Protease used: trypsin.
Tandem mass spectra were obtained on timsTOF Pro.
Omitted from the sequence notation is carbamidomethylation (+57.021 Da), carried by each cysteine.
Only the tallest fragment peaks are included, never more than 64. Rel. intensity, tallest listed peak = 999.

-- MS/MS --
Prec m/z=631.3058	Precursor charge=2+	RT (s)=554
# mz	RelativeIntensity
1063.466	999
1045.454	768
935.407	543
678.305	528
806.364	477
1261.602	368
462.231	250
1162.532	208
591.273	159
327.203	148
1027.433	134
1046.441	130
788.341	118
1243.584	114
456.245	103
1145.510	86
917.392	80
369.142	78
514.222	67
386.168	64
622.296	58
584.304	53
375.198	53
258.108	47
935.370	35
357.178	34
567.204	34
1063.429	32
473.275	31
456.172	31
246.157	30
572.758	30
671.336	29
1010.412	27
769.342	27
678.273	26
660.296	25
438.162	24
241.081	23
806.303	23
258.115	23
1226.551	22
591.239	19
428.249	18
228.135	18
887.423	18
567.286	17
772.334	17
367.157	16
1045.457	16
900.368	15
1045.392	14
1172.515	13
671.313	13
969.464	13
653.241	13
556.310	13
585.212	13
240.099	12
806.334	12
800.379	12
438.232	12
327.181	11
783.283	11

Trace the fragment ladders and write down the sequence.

The precursor m/z of 631.3058 at charge 2+ translates to a neutral mass of 1260.597 Da.

We read the y series from the C-terminus, starting from water plus a proton (19.018):
y2 246.157: +227.139 = perhaps A + R, or L/I + N, or Q + V (order unknown)
y3 375.198: +129.041 = E
y4 462.231: +87.033 = S
y5 591.273: +129.042 = E
y6 678.305: +87.032 = S
y7 806.364: +128.059 = Q
y8 935.407: +129.043 = E
y9 1063.466: +128.059 = Q
y10 1162.532: +99.066 = V
Between the last y ion and the whole peptide (MH+): 99.07 = V

b series, N-terminal end first, starting from the mass of a proton (1.007):
b? 327.203: +326.196 = residues left unassigned
b? 456.245: +129.042 = E
b? 584.304: +128.059 = Q
b? 671.336: +87.032 = S
b? 800.379: +129.043 = E

Sequence with mass gaps: VVQEQSESE[227.139].

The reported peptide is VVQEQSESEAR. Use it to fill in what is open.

227.139: AR, 227.138 by calculation
Peptide mass: 1260.595 Da (calculated).

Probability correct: 99%
Labelled peaks: 228.135 is internal VQ | 240.099 is internal QE-H2O | 246.157 is y2 | 258.108 is internal QE | 327.203 is b3 | 357.178 is internal VQE | 375.198 is y3 | 386.168 is internal QEQ | 428.249 is a4 | 438.232 is b4-H2O | 456.245 is b4 | 462.231 is y4 | 556.310 is a5 | 584.304 is b5 | 591.273 is y5 | 622.296 is p-H2O^2 | 660.296 is y6-H2O | 671.336 is b6 | 678.305 is y6 | 800.379 is b7 | 806.364 is y7 | 917.392 is y8-H2O | 935.407 is y8 | 1045.454 is y9-H2O | 1046.441 is y9-NH3 | 1063.466 is y9 | 1145.510 is y10-NH3 | 1162.532 is y10 | 1261.602 is p